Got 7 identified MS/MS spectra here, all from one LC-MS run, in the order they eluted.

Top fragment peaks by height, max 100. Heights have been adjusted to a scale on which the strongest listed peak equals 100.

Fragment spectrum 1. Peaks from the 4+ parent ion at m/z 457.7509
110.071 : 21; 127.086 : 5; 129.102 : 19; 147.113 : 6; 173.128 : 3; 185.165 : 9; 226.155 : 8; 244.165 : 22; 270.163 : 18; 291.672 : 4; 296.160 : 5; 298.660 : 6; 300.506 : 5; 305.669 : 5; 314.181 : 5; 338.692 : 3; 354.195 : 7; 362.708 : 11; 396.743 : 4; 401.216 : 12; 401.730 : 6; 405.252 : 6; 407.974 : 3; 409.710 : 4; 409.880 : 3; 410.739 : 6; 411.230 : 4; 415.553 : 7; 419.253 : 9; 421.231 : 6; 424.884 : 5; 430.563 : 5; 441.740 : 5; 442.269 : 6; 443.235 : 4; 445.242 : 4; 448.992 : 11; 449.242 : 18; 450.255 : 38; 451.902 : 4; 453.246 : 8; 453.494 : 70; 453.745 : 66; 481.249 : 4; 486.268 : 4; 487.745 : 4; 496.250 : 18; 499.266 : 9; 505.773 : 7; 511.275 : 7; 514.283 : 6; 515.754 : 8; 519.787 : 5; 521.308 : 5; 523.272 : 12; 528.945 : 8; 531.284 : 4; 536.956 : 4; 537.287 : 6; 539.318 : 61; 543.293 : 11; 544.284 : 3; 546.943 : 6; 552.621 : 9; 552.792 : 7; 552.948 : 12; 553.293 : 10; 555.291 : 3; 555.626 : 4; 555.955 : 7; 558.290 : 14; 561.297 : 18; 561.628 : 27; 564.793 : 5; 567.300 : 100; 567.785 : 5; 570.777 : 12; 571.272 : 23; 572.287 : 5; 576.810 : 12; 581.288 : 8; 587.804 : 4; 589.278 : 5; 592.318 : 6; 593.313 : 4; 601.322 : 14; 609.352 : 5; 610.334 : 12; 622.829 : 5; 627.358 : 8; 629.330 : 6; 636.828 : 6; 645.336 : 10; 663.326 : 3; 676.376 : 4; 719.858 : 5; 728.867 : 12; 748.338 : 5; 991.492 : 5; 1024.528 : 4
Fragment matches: y16+++ 567.300; p-NH3++++ 453.494; p-NH3++++ M+1 453.745; y5 539.318; b16+++ M+1 561.628; y2 244.165; Imm-H 110.071; y1-H2O 129.102; y5++ 270.163; y9++ 496.250; b16+++ 561.297; y11++ 601.322; y11+++ 401.216; b11++ 576.810; b6-NH3 610.334; b7++ 362.708; b12++ 645.336; b8++ 419.253; b2 226.155; b15+++ 528.945; b6 627.358; p-H2O++++ 453.246; b10-NH3++ 511.275; y10++ 552.792; b7-NH3++ 354.195; b12-NH3++ 636.828; y4 442.269; y1 147.113; y11-H2O++ 592.318; b8-NH3++ 410.739; y5-H2O 521.308; b6++ 314.181; b10++ 519.787; b6-H2O 609.352; int(PPT) 296.160; b12+++ 430.563; y9 991.492; b6-NH3++ 305.669; y6 676.376; y10-NH3++ 544.284; y6++ 338.692
Best candidate: KPRASSPLSNNHPPTPK [very high, 99%]
Precursor neutral mass: 1826.974 Da

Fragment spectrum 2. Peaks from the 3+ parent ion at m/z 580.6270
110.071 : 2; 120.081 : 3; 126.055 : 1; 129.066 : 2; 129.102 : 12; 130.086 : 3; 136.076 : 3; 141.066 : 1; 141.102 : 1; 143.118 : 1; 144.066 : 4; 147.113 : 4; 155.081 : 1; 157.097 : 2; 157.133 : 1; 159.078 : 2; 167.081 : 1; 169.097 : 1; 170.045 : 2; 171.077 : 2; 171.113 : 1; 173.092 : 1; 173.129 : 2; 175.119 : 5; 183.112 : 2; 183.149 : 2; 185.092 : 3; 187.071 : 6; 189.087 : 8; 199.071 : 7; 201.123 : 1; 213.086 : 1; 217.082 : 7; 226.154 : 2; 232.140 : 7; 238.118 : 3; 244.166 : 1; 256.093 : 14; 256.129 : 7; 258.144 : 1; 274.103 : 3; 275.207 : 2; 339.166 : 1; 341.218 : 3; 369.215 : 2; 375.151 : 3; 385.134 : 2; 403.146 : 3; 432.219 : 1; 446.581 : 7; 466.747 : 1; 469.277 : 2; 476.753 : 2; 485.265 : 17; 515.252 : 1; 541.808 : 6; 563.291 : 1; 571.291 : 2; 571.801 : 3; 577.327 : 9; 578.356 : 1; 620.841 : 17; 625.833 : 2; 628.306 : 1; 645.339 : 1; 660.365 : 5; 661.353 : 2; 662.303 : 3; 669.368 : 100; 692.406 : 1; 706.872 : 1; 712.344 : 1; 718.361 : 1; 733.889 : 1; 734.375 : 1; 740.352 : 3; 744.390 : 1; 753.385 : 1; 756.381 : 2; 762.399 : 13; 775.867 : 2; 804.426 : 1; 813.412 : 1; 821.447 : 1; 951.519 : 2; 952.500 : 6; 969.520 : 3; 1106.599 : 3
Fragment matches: y13++ 669.368; y9++ 485.265; y12++ 620.841; b3-H2O 256.093; y15++ 762.399; y11++ 577.327; a2 189.087; int(PSA) 256.129; b2-H2O 199.071; b2 217.082; y2 232.140; y9-NH3 952.500; int(GE) 187.071; y10++ 541.808; y13-H2O++ 660.365; y1 175.119; y9 969.520; int(PSA-H2O) 238.118; b3 274.103; b4 403.146; a4 375.151; int(PS) 185.092; int(PSAL) 369.215; y5-NH3 571.291; b4-H2O 385.134; int(TG) 159.078; y9-NH3++ 476.753; int(PS-CO) 157.097; y7-NH3 756.381; y9-H2O 951.519; y14++ 733.889; int(PS-H2O) 167.081; int(TG-H2O) 141.066; y6 645.339; y4 432.219
Best candidate: DTGEPSALPVQGRAEGR [very high, 99%]
Precursor neutral mass: 1738.859 Da

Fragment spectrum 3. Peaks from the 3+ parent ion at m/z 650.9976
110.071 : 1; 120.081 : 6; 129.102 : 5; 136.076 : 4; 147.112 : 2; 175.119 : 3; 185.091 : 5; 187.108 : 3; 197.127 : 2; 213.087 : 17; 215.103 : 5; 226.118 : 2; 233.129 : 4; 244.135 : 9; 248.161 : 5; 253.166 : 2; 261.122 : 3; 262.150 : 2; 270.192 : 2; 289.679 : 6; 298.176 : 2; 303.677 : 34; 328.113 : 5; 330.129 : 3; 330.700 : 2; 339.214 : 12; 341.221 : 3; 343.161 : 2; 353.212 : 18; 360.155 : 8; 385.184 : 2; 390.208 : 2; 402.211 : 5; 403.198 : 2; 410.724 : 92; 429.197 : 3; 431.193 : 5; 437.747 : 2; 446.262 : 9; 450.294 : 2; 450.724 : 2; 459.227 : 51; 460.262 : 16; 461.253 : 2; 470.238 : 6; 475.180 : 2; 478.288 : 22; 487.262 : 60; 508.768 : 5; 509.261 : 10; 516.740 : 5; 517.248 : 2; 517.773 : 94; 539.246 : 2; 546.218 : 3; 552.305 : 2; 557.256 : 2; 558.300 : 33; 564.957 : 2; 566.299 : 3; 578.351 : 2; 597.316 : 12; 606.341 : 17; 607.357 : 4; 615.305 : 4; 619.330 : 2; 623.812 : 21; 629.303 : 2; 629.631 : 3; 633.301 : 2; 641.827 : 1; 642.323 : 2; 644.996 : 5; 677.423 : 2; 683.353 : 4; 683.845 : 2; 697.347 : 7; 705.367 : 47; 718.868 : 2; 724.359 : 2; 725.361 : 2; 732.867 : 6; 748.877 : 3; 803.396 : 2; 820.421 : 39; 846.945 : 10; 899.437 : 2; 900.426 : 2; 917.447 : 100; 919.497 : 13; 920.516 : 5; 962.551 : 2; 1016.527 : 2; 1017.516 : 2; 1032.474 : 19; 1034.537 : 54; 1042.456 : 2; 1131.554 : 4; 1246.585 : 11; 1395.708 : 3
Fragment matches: y8 917.447; b9++ 517.773; b7++ 410.724; y4 487.262; b9 1034.537; y8++ 459.227; y6 705.367; b5++ 303.677; y5 558.300; b4 478.288; b11++ 623.812; y9 1032.474; b6++ 353.212; int(DP) 213.087; b5 606.341; b8++ 460.262; b9-NH3++ 509.261; y4++ 244.135; int(PDF) 360.155; b12++ 697.347; Imm-F 120.081; b13++ 732.867; y4-NH3 470.238; p-H2O+++ 644.996; b7-NH3++ 402.211; b9-H2O++ 508.768; int(PDFA) 431.193; int(DPD) 328.113; int(DP-CO) 185.091; int(VD) 215.103; y9++ 516.740; b11-NH3++ 615.305; int(DVD) 330.129; y1 175.119; int(VD-CO) 187.108; b10++ 566.299; int(VDVD) 429.197; y2 262.150; b2-NH3 253.166; y3 390.208; y8-NH3 900.426; b9-NH3 1017.516; b9-H2O 1016.527; int(PQ) 226.118; int(QVD) 343.161; y8-H2O 899.437; int(DPDF) 475.180; a5 578.351; b2 270.192; a4 450.294; b13-NH3++ 724.359; Imm-H 110.071
Best candidate: LRAHQVDVDPDFAPQSR [very high, 99%]
Precursor neutral mass: 1949.971 Da

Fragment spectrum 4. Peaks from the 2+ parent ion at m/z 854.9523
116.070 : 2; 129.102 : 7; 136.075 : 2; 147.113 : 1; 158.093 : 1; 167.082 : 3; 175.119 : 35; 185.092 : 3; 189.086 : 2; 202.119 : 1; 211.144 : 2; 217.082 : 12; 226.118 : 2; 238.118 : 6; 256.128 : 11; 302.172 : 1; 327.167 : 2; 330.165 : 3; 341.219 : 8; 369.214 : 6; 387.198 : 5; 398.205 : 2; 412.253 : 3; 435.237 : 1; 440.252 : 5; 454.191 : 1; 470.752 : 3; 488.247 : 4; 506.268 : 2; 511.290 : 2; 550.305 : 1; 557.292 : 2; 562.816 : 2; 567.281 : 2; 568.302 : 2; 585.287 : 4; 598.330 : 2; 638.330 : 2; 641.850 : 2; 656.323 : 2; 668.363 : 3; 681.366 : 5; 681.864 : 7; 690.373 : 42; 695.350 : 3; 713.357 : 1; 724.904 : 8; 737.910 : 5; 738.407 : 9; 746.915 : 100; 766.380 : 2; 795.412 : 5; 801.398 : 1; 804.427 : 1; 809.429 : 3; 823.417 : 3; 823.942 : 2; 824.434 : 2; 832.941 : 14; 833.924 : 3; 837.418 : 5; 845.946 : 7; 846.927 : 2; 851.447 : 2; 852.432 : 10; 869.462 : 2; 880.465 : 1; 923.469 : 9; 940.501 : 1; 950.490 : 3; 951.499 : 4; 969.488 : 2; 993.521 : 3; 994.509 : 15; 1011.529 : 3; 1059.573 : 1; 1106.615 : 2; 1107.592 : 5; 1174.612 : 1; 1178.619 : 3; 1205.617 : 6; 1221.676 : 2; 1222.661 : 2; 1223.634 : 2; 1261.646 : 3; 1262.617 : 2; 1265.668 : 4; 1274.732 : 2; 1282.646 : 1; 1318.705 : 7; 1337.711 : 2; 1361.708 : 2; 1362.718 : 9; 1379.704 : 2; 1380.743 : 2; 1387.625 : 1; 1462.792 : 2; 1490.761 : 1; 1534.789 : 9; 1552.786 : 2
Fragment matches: y15++ 746.915; y14++ 690.373; y1 175.119; b11 994.509; b2 217.082; int(PSA) 256.128; y8-NH3 852.432; b16 1534.789; y9-NH3 923.469; y14-NH3 1362.718; y15-NH3++ 738.407; p-H2O++ 845.946; y14-NH3++ 681.864; int(PSA-H2O) 238.118; int(IPSA) 369.214; y3 387.198; y11-NH3 1107.592; y15-H2O++ 737.910; y7-NH3 795.412; int(PSAIA) 440.252; y14-H2O++ 681.366; b6 585.287; y13-NH3 1265.668; y4 488.247; y10-H2O 993.521; y10 1011.529; int(PS) 185.092; b3 330.165; int(PS-H2O) 167.082; y12-NH3 1178.619; y9++ 470.752; y11-H2O 1106.615; int(AGP) 226.118; b6-H2O 567.281; y8-H2O 851.447; y11++ 562.816; int(PSAIAA) 511.290; y10++ 506.268; b13 1221.676; y8 869.462; a2 189.086; int(IP) 211.144; y12++ 598.330; y13++ 641.850; int(PARTPD) 638.330; a6 557.292; y9 940.501; y1-NH3 158.093; y8++ 435.237; y16++ 804.427; a3 302.172
Best candidate: TDIPSAIAAGPARTPDR [very high, 99%]
Precursor neutral mass: 1707.890 Da

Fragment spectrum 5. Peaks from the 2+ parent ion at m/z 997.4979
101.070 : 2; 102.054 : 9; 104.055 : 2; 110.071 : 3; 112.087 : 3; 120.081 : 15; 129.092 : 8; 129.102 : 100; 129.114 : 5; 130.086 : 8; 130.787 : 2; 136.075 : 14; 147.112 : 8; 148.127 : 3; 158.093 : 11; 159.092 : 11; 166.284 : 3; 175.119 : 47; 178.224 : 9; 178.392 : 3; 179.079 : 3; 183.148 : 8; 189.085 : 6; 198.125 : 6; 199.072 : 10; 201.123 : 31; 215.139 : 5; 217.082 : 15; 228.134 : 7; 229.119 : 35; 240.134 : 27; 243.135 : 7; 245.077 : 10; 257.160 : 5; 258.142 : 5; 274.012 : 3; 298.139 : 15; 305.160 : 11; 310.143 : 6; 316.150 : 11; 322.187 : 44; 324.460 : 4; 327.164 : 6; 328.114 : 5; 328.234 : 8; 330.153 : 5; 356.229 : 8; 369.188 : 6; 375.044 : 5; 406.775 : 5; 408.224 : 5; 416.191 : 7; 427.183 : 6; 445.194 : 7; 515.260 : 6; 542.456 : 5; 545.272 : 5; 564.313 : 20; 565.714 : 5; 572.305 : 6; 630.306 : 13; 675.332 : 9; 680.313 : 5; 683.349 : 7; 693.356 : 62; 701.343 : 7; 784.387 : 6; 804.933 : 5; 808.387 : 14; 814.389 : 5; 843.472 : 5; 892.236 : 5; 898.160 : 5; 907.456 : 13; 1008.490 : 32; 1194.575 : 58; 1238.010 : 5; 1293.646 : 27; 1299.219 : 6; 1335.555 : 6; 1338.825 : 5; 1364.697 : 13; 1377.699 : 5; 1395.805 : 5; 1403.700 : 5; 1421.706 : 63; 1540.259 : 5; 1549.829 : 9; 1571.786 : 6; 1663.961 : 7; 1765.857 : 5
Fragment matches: y12 1421.706; y5 693.356; y9 1194.575; y1 175.119; y2 322.187; b2 229.119; y8 1008.490; a2 201.123; y10 1293.646; y4 564.313; int(ES) 217.082; b3-H2O 298.139; Imm-F 120.081; y6 808.387; y11 1364.697; b6 630.306; y7 907.456; y2-NH3 305.160; Imm-W 159.092; b3 316.150; y1-NH3 158.093; int(ES-H2O) 199.072; int(DE) 245.077; Imm-E 102.054; int(KGAV) 356.229; int(EL) 243.135; b7 701.343; int(GAV) 228.134; b4 445.194; b4-H2O 427.183; int(ES-CO) 189.085; y15 1765.857; int(EL-CO) 215.139; int(KGA) 257.160; y12-H2O 1403.700; Imm-R 129.114; Imm-R-NH3 112.087
Best candidate: VESEKGAVWTVDELEFR [very high, 99%]
Precursor neutral mass: 1992.981 Da

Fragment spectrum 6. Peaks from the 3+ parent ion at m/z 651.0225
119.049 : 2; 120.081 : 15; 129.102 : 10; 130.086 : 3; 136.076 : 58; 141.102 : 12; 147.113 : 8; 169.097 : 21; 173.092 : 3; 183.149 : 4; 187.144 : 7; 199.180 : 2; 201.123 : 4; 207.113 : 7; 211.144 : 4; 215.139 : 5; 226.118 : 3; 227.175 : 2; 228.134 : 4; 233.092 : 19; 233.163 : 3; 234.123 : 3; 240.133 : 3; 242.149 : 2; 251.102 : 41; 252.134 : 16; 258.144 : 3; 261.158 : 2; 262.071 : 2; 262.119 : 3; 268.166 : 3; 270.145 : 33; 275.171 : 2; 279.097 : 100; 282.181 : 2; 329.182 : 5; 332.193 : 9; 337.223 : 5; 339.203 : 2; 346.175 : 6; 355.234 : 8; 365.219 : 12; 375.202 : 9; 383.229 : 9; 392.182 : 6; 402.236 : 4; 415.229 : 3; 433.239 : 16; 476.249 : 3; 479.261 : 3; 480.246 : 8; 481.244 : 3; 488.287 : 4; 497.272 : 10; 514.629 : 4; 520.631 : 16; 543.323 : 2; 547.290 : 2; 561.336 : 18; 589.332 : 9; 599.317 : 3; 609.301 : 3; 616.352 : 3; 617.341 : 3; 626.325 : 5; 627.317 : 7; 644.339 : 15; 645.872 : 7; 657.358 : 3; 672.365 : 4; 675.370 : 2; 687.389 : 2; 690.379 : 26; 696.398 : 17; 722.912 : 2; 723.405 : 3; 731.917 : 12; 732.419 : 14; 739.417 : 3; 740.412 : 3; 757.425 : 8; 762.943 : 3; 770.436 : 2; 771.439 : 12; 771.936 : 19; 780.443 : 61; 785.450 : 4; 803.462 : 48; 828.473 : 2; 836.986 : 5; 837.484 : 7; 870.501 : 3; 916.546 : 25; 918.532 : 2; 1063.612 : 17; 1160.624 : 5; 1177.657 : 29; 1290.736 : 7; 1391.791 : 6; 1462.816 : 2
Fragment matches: b2 279.097; y14++ 780.443; Imm-Y 136.076; y7 803.462; a2 251.102; int(PAT) 270.145; y10 1177.657; y6 690.379; y8 916.546; int(PA) 169.097; y14-NH3++ 771.936; y5 561.336; y12++ 696.398; y9 1063.612; y4 433.239; y14+++ 520.631; int(PAT-H2O) 252.134; Imm-F 120.081; int(PATINF) 644.339; y13++ M+1 732.419; int(PA-CO) 141.102; y13++ 731.917; y14-H2O++ 771.439; y1-H2O 129.102; int(PATIN) 497.272; int(LPAT) 383.229; int(INF) 375.202; y3 332.193; y10++ 589.332; y1 147.113; int(TI-CO) 187.144; y15++ M+1 837.484; y11 1290.736; y11++ 645.872; b3 392.182; y12 1391.791; y15++ 836.986; int(TIN) 329.182; y10-NH3 1160.624; int(TI) 215.139; int(LP) 211.144; int(INFI) 488.287; y6-H2O 672.365; int(LP-CO) 183.149; y7-H2O 785.450; y7++ 402.236; int(IN) 228.134; int(NF) 262.119; y13-NH3++ 723.405; y1-NH3 130.086; int(TINF) 476.249; int(NF-CO) 234.123; y2-NH3 258.144; int(FI-CO) 233.163; y4-H2O 415.229; int(AT) 173.092; y5-H2O 543.323; int(II-CO) 199.180; y13-H2O++ 722.912; int(LPA) 282.181; y13 1462.816; y12-H2O++ 687.389; y15-NH3++ 828.473; y2 275.171; int(FI) 261.158; int(II) 227.175
Best candidate: YDLPATINFIIEKTGQK [very high, 99%]
Precursor neutral mass: 1950.046 Da

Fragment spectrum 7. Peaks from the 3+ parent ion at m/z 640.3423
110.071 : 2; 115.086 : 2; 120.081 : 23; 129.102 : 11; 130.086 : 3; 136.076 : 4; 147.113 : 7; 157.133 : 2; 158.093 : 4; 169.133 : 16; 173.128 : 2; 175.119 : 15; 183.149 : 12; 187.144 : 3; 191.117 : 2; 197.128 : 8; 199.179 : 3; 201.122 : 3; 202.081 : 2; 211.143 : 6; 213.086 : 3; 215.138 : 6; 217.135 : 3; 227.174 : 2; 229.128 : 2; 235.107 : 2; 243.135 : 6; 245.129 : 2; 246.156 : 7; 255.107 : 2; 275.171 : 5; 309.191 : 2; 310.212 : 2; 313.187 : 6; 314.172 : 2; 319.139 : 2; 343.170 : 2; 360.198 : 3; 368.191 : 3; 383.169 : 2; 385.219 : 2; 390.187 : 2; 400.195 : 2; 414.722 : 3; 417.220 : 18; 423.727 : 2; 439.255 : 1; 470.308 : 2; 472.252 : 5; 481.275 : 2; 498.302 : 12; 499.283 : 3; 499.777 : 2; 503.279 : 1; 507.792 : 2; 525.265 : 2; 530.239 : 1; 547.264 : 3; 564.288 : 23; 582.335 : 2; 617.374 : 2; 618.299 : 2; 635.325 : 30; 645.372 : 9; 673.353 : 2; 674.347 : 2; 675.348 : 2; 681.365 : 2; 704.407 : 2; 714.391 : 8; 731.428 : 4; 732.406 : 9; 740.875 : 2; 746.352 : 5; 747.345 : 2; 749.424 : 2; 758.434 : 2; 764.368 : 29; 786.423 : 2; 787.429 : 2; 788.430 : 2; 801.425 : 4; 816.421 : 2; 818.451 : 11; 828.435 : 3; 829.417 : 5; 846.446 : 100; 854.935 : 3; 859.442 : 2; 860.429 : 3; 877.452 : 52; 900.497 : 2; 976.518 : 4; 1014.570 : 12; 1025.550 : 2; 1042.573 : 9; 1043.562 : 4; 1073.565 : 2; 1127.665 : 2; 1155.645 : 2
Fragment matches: b7 846.446; y8 877.452; y6 635.325; y7 764.368; Imm-F 120.081; y5 564.288; y4 417.220; int(PV-CO) 169.133; y1 175.119; a9 1014.570; b4 498.302; a7 818.451; b6 732.406; b5 645.372; b9 1042.573; b6-H2O 714.391; int(PV) 197.128; y2 246.156; int(LE-CO) 215.138; int(LE) 243.135; y7-H2O 746.352; b7-NH3 829.417; b8++ 472.252; y1-NH3 158.093; y9 976.518; y5-NH3 547.264; b7-H2O++ 414.722; b7-H2O 828.435; y3 360.198; int(LL-CO) 199.179; y8-NH3 860.429; b3-NH3 368.191; int(FGN) 319.139; y7-NH3 747.345; y3-NH3 343.170; y4-NH3 400.195; b2-NH3 255.107; b7++ 423.727; int(SN) 202.081; y10 1073.565; b4-NH3 481.275; int(LL) 227.174; a5 617.374; int(LEA) 314.172; int(FS) 235.107; y6-NH3 618.299; y2-NH3 229.128; y8-H2O 859.442; int(PVL) 310.212; a4 470.308; b10 1155.645; b3 385.219; a6 704.407; int(PVLE) 439.255
Best candidate: DRLLFSNPVLEAFGNAR [very high, 99%]
Precursor neutral mass: 1918.005 Da

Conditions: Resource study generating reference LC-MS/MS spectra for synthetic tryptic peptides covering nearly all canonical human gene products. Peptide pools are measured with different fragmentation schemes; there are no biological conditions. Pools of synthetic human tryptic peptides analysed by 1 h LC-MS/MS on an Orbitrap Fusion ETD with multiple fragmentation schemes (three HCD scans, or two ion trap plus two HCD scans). Sample conditions: run type: standard. Fragmented using HCD. Material: synthetic peptides.